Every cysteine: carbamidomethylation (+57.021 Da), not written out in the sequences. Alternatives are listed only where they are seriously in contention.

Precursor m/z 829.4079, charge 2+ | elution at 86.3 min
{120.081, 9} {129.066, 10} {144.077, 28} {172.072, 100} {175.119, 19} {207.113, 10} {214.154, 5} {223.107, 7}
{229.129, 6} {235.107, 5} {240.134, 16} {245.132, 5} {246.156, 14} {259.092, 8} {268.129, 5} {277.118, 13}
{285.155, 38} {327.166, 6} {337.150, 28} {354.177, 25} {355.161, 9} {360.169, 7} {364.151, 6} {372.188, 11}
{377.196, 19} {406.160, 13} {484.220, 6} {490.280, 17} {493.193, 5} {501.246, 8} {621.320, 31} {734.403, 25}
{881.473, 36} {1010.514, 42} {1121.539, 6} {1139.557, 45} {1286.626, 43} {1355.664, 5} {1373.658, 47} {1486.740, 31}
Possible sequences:
* [Carbamyl]-QLSFEEFIMLMAR: 99%
Modified residues: carbamylation on the N-terminus; Theoretical neutral mass: 1656.8004 Da; Precursor error: +0.5 ppm; Protein match: Protein S100-A9 (S100A9, P06702); Protein's organism: Homo sapiens; Stretches of unproven order: none
Matched peaks:
172.072: b1+
1373.658: y11+
1139.557: y9+
1286.626: y10+
1010.514: y8+
285.155: b2+
881.473: y7+
621.320: y5+
1486.740: y12+
144.077: a1+
354.177: b3-H2O+
734.403: y6+
377.196: y3+
175.119: y1+
490.280: y4+
246.156: y2+
277.118: internal FE
406.160: internal FEE
372.188: b3+
207.113: internal SF-CO
355.161: b3-NH3+
120.081: imm F
259.092: internal EE
501.246: b4-H2O+
360.169: y3-NH3+
1121.539: y9-H2O+
229.129: y2-NH3+
364.151: internal SFE
235.107: internal SF
245.132: internal IM
268.129: b2-NH3+
493.193: internal SFEE

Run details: The sample was taken from Homo sapiens. Conditions of this sample: clinical group: histologically normal; time: adult; material: monocytes; extract: basic reversed-phase peptide fractionation; method: basic reversed-phase fractionation, LTQ Orbitrap Elite; fraction: 05. Protease used: trypsin. Fragmentation mode: HCD.